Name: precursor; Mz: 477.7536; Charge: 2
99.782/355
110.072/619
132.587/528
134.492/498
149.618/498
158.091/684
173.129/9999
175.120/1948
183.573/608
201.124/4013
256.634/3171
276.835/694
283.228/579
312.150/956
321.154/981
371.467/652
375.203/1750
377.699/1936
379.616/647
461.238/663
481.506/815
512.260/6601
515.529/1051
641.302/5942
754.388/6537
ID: SLLEHAER, 99%
Formula: C40H67N13O14
Monoisotopic mass: 953.4930 Da
Mass error: -0.4 ppm
Intensity explained: 86%
Backbone bonds with an ion: 5 of 7
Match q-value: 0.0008
Neutral mass: 953.493 Da
Residues the ladder does not order: S1-L2, A6-E7
Fragment matches:
mz,ion
110.072,imm H
158.091,y1-NH3
173.129,a2
175.120,y1
201.124,b2
256.634,y4^2+
312.150,y5-H2O^2+
321.154,y5^2+
375.203,y3
377.699,y6^2+
512.260,y4
641.302,y5
754.388,y6

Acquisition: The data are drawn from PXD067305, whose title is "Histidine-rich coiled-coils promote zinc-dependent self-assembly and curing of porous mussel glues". Organism(s): Mytilus edulis. Enzymatic digestion was performed using trypsin. MS instrument: Orbitrap Fusion.